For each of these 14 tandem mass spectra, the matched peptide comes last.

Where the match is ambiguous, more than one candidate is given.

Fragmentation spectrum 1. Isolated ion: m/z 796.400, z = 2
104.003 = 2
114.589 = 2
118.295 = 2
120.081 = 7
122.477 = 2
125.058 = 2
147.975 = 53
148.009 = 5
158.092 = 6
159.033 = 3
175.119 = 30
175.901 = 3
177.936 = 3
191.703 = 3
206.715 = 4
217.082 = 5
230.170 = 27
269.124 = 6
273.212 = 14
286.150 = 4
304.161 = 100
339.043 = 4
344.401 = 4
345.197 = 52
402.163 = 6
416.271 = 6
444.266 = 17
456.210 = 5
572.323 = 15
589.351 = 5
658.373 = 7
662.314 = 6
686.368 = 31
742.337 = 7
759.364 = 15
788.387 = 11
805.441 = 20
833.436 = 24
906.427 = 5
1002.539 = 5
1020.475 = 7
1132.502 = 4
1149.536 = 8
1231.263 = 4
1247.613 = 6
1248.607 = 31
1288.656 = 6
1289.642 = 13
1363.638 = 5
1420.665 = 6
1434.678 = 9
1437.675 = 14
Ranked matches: {"(+229.16)-DVQNFPAATDER": "99%"}
Marked peaks: y1 +R 175.119, y2 +E 304.161, y6 662.314, y7 +P 759.364, y8 +F 906.427, y9 +N 1020.475, y11 +VQ 1247.613, b1 +(+229.16)-D 345.197, b2 +V 444.266, b3 +Q 572.323, b4 +N 686.368, b5 +F 833.436, y1-NH3 158.092, y2-H2O 286.150, y3-NH3 402.163, y7-NH3 742.337, a2 416.271, a4 658.373, a5 805.441, int TD 217.082, int PAATD 456.210, F immonium 120.081, cleaved tag 230.170

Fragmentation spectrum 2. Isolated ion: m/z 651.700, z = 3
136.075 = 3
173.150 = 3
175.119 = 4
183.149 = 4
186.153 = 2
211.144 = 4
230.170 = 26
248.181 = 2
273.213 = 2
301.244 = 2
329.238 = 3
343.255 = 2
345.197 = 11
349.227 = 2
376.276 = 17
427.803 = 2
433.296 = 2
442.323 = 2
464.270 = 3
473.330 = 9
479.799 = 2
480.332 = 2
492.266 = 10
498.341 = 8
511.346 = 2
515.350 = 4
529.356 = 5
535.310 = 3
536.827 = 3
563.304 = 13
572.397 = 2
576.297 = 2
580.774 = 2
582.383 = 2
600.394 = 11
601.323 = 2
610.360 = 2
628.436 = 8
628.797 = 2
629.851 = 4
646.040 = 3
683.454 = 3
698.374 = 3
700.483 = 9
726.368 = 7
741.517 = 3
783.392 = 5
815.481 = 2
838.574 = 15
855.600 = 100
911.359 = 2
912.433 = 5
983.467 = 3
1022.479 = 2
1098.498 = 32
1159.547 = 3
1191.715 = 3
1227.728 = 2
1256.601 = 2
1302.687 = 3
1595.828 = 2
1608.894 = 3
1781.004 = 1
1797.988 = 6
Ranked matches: {"(+229.16)-DFAYGEADPLIRK(+229.16)": "99%"}
Marked peaks: y1 +K(+229.16) 376.276, y5 855.600, y9 1227.728, y12 +FAY 1608.894, b1 +(+229.16)-D 345.197, b2 +F 492.266, b3 +A 563.304, b4 +Y 726.368, b5 +G 783.392, b6 +E 912.433, b7 +A 983.467, b8 +D 1098.498, y2-NH3 515.350, y3-NH3 628.436, y4-NH3 741.517, y5-NH3 838.574, a2 464.270, a3 535.310, a4 698.374, int PL-CO 183.149, int PL 211.144, int PLIR 480.332, Y immonium 136.075, cleaved tag 230.170

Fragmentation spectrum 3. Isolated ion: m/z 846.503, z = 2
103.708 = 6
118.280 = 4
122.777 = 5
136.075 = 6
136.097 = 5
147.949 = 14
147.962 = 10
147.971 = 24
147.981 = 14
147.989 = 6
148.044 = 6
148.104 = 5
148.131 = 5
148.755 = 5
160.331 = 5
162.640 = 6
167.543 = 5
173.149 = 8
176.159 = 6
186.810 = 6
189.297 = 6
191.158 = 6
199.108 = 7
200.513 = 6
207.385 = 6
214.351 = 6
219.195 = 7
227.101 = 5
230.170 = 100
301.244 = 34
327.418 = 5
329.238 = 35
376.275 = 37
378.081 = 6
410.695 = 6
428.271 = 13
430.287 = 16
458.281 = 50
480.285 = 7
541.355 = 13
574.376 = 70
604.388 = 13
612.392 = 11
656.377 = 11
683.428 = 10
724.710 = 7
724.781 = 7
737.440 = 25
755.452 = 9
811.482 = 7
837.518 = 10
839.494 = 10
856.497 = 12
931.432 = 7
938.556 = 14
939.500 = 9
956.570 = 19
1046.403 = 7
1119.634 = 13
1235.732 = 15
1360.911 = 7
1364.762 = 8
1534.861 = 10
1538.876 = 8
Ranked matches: {"(+229.16)-VEPTVTVYPTK(+229.16)": "99%"}
Marked peaks: y1 +K(+229.16) 376.275, y3 +PT 574.376, y4 +Y 737.440, b1 +(+229.16)-V 329.238, b2 +E 458.281, b4 +PT 656.377, b5 +V 755.452, b6 +T 856.497, a1 301.244, a2 430.287, Y immonium 136.075, cleaved tag 230.170

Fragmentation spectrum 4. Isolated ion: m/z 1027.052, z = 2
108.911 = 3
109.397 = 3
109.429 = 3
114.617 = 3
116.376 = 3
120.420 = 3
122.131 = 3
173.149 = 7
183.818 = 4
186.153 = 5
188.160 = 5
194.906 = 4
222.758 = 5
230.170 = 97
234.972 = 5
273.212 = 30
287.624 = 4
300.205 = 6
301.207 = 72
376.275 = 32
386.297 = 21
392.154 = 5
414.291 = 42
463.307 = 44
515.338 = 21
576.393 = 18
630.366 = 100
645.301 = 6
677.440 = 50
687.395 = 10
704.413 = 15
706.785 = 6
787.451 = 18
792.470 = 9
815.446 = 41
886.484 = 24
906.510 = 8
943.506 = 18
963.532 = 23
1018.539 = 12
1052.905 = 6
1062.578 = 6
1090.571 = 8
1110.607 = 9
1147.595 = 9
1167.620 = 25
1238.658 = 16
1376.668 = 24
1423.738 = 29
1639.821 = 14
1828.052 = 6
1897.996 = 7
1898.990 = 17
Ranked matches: {"(+229.16)-AITDGQAGFGNDTLSK(+229.16)": "99%"}
Marked peaks: y1 +K(+229.16) 376.275, y2 +S 463.307, y3 +L 576.393, y4 +T 677.440, y5 +D 792.470, y6 +N 906.510, y7 +G 963.532, y8 +F 1110.607, y9 +G 1167.620, y10 +A 1238.658, y12 +GQ 1423.738, y14 +TD 1639.821, b1 +(+229.16)-A 301.207, b2 +I 414.291, b3 +T 515.338, b4 +D 630.366, b5 +G 687.395, b6 +Q 815.446, b7 +A 886.484, b8 +G 943.506, b9 +F 1090.571, b10 +G 1147.595, b12 +ND 1376.668, a1 273.212, a2 386.297, a6 787.451, a9 1062.578, prec-NH3++ 1018.539, cleaved tag 230.170

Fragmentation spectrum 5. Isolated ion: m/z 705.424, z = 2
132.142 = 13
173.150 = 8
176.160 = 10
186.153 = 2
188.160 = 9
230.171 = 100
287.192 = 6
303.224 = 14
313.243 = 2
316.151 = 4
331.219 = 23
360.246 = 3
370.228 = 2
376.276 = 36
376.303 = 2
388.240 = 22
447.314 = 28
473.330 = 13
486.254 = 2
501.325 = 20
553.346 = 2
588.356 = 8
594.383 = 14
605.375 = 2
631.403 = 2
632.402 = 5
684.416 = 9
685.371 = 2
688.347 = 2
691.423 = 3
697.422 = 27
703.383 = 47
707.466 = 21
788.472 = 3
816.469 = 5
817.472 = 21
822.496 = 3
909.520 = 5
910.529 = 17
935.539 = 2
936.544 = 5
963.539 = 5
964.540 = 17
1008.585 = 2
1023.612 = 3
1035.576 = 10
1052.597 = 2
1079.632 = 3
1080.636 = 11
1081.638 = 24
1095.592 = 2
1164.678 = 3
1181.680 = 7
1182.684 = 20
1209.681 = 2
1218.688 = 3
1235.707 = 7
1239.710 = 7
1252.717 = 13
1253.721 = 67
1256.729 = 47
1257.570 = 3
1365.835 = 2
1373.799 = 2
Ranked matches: {"(+229.16)-TGISDLFAK(+229.16)": "99%"}
Marked peaks: y1 +K(+229.16) 376.276, y2 +A 447.314, y3 +F 594.383, y4 +L 707.466, y5 +D 822.496, y6 +S 909.520, y8 +GI 1079.632, b1 +(+229.16)-T 331.219, b2 +G 388.240, b3 +I 501.325, b4 +S 588.356, b5 +D 703.383, b6 +L 816.469, b7 +F 963.539, b2-H2O 370.228, b5-H2O 685.371, a1 303.224, a2 360.246, a3 473.330, a6 788.472, a7 935.539, int ISD 316.151, cleaved tag 230.171

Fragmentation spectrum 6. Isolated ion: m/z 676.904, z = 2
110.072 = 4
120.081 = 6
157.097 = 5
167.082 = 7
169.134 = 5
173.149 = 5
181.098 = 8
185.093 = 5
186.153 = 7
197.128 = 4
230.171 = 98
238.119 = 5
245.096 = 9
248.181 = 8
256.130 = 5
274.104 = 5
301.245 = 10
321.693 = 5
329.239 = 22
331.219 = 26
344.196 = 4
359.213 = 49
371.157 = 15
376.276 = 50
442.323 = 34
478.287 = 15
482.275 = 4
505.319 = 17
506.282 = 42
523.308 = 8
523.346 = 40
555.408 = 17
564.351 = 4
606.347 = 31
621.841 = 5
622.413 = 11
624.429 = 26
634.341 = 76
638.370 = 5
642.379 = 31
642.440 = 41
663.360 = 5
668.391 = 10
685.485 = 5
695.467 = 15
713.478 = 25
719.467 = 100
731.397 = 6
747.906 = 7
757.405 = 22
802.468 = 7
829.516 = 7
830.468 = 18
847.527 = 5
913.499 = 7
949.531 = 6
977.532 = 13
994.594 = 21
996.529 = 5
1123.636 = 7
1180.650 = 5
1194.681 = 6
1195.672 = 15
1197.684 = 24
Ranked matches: {"(+229.16)-EFQPVFK(+229.16)": "99%"}
Marked peaks: y1 +K(+229.16) 376.276, y2 +F 523.346, y3 +V 622.413, y4 +P 719.467, y5 +Q 847.527, y6 +F 994.594, b1 +(+229.16)-E 359.213, b2 +F 506.282, b3 +Q 634.341, b4 +P 731.397, b5 +V 830.468, b6 +F 977.532, a1 331.219, a2 478.287, a3 606.347, a5 802.468, a6 949.531, prec-NH3++ 668.391, int PV-CO 169.134, int PV 197.128, int PVF 344.196, F immonium 120.081, cleaved tag 230.171

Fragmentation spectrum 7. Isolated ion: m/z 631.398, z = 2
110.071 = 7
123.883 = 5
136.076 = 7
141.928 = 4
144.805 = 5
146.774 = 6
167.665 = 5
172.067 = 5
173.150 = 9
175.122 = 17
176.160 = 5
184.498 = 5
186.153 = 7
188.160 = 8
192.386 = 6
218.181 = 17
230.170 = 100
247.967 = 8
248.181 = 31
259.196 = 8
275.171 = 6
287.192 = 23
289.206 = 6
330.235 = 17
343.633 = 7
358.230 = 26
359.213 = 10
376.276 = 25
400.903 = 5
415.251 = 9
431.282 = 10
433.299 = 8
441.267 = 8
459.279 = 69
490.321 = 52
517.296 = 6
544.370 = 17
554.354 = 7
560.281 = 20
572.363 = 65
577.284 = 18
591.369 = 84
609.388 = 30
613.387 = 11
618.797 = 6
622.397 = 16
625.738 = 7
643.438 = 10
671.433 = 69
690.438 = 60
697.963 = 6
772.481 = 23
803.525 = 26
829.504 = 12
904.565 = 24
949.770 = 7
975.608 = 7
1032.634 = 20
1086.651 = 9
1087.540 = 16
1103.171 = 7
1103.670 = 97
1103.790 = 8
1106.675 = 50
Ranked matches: {"(+229.16)-GATIVTGGK(+229.16)": "99%"}
Marked peaks: y1 +K(+229.16) 376.276, y2 +G 433.299, y3 +G 490.321, y4 +T 591.369, y5 +V 690.438, y6 +I 803.525, y7 +T 904.565, y8 +A 975.608, b1 +(+229.16)-G 287.192, b2 +A 358.230, b3 +T 459.279, b4 +I 572.363, b5 +V 671.433, b6 +T 772.481, b7 +G 829.504, b3-H2O 441.267, b4-H2O 554.354, a1 259.196, a2 330.235, a3 431.282, a4 544.370, a5 643.438, prec-H2O++ 622.397, cleaved tag 230.170

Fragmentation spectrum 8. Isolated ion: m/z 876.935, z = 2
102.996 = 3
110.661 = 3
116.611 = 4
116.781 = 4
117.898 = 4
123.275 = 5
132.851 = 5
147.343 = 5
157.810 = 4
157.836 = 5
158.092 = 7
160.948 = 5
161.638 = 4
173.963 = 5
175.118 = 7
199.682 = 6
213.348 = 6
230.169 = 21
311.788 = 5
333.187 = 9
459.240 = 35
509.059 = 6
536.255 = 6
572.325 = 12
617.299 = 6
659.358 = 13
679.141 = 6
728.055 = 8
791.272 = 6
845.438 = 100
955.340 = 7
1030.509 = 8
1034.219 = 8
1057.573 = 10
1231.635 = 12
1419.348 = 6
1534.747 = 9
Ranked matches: {"(+229.16)-NDLSPTTVM(+15.99)SEGTR": "90%"}
Marked peaks: y1 +R 175.118, y3 +GT 333.187, b2 +(+229.16)-ND 459.240, b3 +L 572.325, b4 +S 659.358, b8 1057.573, y1-NH3 158.092, y10-CH4SO 1030.509, cleaved tag 230.169

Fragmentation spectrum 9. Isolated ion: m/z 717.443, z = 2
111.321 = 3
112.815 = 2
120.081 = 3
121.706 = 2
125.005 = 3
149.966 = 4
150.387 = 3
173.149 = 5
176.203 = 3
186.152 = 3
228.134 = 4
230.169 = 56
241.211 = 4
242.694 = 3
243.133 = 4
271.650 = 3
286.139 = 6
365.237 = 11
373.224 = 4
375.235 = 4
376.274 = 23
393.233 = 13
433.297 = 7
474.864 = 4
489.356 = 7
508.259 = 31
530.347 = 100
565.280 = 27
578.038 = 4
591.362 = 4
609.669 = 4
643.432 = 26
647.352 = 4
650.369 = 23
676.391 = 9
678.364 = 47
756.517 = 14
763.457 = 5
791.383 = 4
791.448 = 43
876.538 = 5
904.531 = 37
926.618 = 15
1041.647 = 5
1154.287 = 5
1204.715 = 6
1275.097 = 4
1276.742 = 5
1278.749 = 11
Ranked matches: {"(+229.16)-YDGIILPGK(+229.16)": "99%"}
Marked peaks: y1 +K(+229.16) 376.274, y2 +G 433.297, y3 +P 530.347, y4 +L 643.432, y5 +I 756.517, y7 +GI 926.618, y8 +D 1041.647, b1 +(+229.16)-Y 393.233, b2 +D 508.259, b3 +G 565.280, b4 +I 678.364, b5 +I 791.448, b6 +L 904.531, a1 365.237, a4 650.369, a5 763.457, a6 876.538, int DGI 286.139, cleaved tag 230.169

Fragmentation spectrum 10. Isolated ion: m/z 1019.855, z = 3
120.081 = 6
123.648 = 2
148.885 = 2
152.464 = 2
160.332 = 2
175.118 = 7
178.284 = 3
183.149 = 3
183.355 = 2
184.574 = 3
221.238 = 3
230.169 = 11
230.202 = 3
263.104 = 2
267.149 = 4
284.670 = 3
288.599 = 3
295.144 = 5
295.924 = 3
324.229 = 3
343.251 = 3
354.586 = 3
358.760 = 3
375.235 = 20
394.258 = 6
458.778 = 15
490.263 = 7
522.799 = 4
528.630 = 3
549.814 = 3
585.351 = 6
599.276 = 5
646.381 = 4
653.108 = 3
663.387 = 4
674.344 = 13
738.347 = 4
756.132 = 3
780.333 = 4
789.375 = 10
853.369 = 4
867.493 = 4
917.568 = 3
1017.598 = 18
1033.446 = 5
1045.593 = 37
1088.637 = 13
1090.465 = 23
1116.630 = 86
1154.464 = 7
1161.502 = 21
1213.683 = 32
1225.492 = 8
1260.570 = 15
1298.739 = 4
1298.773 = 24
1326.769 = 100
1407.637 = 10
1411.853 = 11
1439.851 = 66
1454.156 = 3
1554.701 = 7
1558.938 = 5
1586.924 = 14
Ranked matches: {"(+229.16)-AK(+229.16)EEEAPLLFFVAGEDDM(+15.99)TDSLR": "99%"}
Marked peaks: y1 +R 175.118, y3 +SL 375.235, y4 +D 490.263, y6 +M(+15.99)T 738.347, y7 +D 853.369, y10 +GED 1154.464, y11 +A 1225.492, b3++ +(+229.16)-AK(+229.16)E 394.258, b4++ +E 458.778, b5 +E 1045.593, b6 +A 1116.630, b7 +P 1213.683, b8 +L 1326.769, b9 +L 1439.851, b10 +F 1586.924, b11++ +F 867.493, y6-CH4SO 674.344, y7-CH4SO 789.375, y9-CH4SO 1033.446, y10-CH4SO 1090.465, y11-CH4SO 1161.502, y12-CH4SO 1260.570, y13-CH4SO 1407.637, y14-CH4SO 1554.701, b6-H2O++ 549.814, a5 1017.598, a6 1088.637, a8 1298.773, a9 1411.853, int FF-CO 267.149, int FF 295.144, int PLL 324.229, F immonium 120.081, cleaved tag 230.169

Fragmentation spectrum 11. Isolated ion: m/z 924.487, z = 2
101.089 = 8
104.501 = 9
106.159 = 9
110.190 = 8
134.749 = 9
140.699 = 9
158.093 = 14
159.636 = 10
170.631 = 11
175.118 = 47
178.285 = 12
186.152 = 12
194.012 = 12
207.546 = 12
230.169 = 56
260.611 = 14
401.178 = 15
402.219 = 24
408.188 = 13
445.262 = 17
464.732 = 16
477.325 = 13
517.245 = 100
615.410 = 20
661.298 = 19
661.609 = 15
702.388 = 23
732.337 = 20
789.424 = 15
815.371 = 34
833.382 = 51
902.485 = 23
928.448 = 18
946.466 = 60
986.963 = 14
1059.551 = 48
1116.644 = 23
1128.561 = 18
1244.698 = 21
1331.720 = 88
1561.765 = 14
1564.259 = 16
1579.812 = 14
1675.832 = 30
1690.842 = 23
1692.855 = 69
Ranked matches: {"(+229.16)-GDDSGATLLSANQTLR": "99%"}
Marked peaks: y1 +R 175.118, y6 702.388, y7 +S 789.424, y10 +TLL 1116.644, y12 +GA 1244.698, y13 +S 1331.720, y15 +DD 1561.765, b2 +(+229.16)-GD 402.219, b3 +D 517.245, b5 +SG 661.298, b6 +A 732.337, b7 +T 833.382, b8 +L 946.466, b9 +L 1059.551, y1-NH3 158.093, b7-H2O 815.371, b8-H2O 928.448, b10-H2O 1128.561, int SANQ 401.178, cleaved tag 230.169

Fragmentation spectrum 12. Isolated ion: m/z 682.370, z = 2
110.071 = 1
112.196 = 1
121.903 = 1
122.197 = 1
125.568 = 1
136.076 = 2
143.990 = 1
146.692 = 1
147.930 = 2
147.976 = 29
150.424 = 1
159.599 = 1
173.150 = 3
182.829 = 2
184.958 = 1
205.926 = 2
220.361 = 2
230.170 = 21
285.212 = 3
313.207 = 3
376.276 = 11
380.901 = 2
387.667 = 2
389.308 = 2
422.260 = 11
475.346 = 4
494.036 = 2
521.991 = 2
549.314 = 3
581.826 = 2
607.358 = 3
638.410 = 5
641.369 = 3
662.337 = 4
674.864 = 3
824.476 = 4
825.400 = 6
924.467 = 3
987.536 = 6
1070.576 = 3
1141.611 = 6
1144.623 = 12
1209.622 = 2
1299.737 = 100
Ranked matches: {"(+229.16)-M(+15.99)YGEYVK(+229.16)": "90%"}
Marked peaks: y1 +K(+229.16) 376.276, y2 +V 475.346, y3 +Y 638.410, y5 +GE 824.476, y6 +Y 987.536, b4-CH4SO 662.337, b5-CH4SO 825.400, b6-CH4SO 924.467, Y immonium 136.076, cleaved tag 230.170

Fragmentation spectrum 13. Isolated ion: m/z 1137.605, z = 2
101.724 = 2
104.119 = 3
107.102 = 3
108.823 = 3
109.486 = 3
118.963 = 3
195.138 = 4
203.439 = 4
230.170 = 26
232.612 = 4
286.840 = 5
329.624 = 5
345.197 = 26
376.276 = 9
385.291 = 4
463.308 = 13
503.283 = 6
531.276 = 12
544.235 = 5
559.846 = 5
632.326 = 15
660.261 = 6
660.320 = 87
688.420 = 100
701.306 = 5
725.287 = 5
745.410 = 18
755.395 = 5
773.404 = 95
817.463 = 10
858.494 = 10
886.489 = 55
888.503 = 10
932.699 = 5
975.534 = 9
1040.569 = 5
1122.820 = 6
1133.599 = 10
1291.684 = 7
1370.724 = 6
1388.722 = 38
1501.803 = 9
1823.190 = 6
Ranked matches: {"(+229.16)-DWELLPSASASAEPQSK(+229.16)": "99%"}
Marked peaks: y1 +K(+229.16) 376.276, y2 +S 463.308, y4 +PQ 688.420, y5 +E 817.463, y6 +A 888.503, y7 +S 975.534, y9 +SA 1133.599, y12 +PSA 1388.722, y13 +L 1501.803, b1 +(+229.16)-D 345.197, b2 +W 531.276, b3 +E 660.320, b4 +L 773.404, b5 +L 886.489, y12-H2O 1370.724, b4-H2O 755.395, a2 503.283, a3 632.326, a4 745.410, a5 858.494, cleaved tag 230.170

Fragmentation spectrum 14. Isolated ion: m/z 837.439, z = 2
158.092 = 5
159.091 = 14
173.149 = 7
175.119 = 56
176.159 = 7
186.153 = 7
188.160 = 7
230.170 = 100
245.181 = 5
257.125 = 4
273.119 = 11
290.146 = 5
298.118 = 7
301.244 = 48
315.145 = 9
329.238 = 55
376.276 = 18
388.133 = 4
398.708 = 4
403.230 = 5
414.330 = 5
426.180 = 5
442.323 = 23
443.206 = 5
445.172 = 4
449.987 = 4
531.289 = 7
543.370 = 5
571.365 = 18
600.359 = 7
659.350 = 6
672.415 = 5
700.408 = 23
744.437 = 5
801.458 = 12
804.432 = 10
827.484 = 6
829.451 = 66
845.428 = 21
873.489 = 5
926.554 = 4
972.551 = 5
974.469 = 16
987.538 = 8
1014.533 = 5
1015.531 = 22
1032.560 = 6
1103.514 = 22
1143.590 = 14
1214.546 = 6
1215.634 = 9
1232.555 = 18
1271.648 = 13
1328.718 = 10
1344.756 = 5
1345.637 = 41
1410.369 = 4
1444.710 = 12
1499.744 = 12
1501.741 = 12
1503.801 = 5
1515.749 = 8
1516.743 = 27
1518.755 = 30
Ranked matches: {"(+229.16)-VIEEEWQQIDR": "99%"}
Marked peaks: y1 +R 175.119, y2 +D 290.146, y3 +I 403.230, y4 +Q 531.289, y5 +Q 659.350, y6 +W 845.428, y7 +E 974.469, y8 +E 1103.514, y9 +E 1232.555, y10 +I 1345.637, b1 +(+229.16)-V 329.238, b2 +I 442.323, b3 +E 571.365, b4 +E 700.408, b5 +E 829.451, b6 +W 1015.531, b7 +Q 1143.590, b8 +Q 1271.648, y1-NH3 158.092, y2-NH3 273.119, y9-H2O 1214.546, a1 301.244, a2 414.330, a3 543.370, a4 672.415, a5 801.458, a6 987.538, int QQ 257.125, int WQ 315.145, int EEE 388.133, int WQQ 443.206, int EEW 445.172, W immonium 159.091, cleaved tag 230.170

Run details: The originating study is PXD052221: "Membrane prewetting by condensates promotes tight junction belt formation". Sampled organism(s): Canis lupus familiaris. Time-resolved APEX2 proximity proteomics of ZO-1 in MDCK-II cells after a calcium switch, to follow how tight junction composition changes during belt assembly. Samples are compared with the calcium-depleted state (time zero) using TMT10plex labelling. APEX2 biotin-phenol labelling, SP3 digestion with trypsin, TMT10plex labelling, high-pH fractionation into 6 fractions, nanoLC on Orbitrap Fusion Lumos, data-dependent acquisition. Protein cleavage by trypsin. Mass spectrometer: Orbitrap Fusion Lumos.